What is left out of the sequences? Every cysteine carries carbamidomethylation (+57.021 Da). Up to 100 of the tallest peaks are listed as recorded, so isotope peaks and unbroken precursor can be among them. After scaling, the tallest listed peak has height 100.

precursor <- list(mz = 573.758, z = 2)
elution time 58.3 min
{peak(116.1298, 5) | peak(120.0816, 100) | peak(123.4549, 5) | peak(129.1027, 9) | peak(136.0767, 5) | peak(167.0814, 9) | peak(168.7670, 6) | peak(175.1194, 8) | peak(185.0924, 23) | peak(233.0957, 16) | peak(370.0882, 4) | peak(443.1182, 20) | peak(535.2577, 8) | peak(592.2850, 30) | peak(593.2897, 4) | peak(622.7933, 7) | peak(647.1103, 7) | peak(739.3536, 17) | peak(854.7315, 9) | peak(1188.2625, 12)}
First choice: EMFFGSSWR (prob. 0.99)
Monoisotopic mass: 1145.4964 Da | Share of listed intensity explained: 60% | Backbone bonds with an ion: 4 of 8 | Protein match: Uncharacterized protein (HMPREF9195_00673, A0AA87NUT8)
Peak identities: 120.0816 (F immonium), 175.1194 (y(1)), 233.0957 (a(2)), 535.2577 (y(4)), 592.2850 (y(5)), 593.2897 (y(5) isotope), 739.3536 (y(6))

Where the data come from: Sample details: material: cell pellet. The proteins underwent trypsin digestion. MS instrument: Q Exactive.